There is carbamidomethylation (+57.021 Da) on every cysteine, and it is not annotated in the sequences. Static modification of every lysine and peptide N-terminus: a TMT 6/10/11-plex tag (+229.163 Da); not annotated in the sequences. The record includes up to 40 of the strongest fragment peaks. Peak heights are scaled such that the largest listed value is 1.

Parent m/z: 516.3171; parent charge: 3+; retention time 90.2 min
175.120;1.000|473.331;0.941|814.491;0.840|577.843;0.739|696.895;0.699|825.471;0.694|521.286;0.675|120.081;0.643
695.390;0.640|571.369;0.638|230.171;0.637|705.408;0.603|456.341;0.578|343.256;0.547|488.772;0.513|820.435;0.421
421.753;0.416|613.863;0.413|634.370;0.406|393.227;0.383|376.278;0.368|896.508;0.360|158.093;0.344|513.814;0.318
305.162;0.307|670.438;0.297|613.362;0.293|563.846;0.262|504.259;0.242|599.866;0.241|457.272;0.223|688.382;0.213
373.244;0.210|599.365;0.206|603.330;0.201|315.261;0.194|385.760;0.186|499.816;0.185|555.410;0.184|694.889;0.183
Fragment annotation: 376.278 y1; 473.331 y2; 343.256 b1; 456.341 b2; 555.410 b3; 670.438 b4; 814.491 b6; 315.261 a1; 230.171 intact tag
Proposed peptides:
1) LIVDSGIM[Oxidation]PK [confident, 99%]
Modified residues: oxidation on M8; Calculated mass: 1545.9206 Da; Precursor error: +5.7 ppm; Explained intensity: 26%; Bonds covered: 7 of 9; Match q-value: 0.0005; Protein's organism: Desulfitobacterium hafniense; Measured neutral mass: 1545.929 Da; Order not fixed by the main ion series: S5-G6, I7-M8
Probably mixed in: LLDRDALQAFR (3+, m/z 516.30): 175.120 y1; 393.227 y3; 521.286 y4; 571.369 b3; 634.370 y5; 705.408 y6; 820.435 y7

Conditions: organism=Desulfitobacterium hafniense DCB-2. The sample: strain: DCB-2; material: cells; extract: OFF-Gel peptide fraction; fraction: 05. The enzyme used for digestion was trypsin. Peptides were fragmented with HCD and the spectra were recorded on Orbitrap Fusion Lumos.